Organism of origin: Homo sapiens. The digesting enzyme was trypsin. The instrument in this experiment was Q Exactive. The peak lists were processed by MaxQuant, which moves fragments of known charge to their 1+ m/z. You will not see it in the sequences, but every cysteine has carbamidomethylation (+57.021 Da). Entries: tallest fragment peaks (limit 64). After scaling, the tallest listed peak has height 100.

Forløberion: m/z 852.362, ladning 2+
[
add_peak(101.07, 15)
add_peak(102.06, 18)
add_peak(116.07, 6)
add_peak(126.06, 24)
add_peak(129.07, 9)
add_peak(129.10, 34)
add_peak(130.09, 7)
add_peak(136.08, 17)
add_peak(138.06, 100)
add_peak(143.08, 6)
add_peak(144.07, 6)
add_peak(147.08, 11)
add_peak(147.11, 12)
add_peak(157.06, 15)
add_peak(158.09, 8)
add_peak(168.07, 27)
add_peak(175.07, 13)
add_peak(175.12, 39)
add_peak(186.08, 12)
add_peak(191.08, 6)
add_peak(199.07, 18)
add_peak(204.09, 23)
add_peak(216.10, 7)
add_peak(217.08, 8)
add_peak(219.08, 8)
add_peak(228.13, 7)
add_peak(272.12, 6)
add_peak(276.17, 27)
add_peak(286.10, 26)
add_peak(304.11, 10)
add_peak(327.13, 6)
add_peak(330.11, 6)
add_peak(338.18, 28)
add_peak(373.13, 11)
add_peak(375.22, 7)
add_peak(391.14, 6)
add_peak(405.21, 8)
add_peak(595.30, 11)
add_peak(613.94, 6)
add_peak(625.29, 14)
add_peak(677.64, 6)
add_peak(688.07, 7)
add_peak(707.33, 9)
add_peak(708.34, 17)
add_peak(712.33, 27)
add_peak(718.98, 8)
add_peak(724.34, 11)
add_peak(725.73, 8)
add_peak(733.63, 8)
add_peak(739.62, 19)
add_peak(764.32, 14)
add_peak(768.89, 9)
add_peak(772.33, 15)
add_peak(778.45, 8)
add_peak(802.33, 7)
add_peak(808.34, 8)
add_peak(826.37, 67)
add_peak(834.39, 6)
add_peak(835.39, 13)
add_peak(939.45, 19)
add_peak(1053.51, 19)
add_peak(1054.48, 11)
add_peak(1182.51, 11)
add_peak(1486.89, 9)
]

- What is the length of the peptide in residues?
  Length: 15 residues.

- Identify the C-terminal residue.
  It is arginine (R).

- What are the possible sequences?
  SSESMENINSGYETR, probability 99%

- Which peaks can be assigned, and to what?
  102.06 immonium E, 136.08 immonium Y, 147.08 a(2)+, 157.06 b(2)-H2O+, 158.09 y(1)-NH3+, 175.07 b(2)+, 175.12 y(1)+, 276.17 y(2)+, 286.10 b(3)-H2O+, 304.11 b(3)+, 373.13 b(4)-H2O+, 391.14 b(4)+, 405.21 y(3)+, 625.29 y(5)+, 712.33 y(6)+, 826.37 y(7)+, 939.45 y(8)+, 1053.51 y(9)+

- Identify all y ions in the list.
  y1, y2, y3, y5, y6, y7, y8 and y9.

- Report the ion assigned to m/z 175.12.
  m/z 175.12 is labelled y(1)+, which refers to the last residue (R), charge 1+.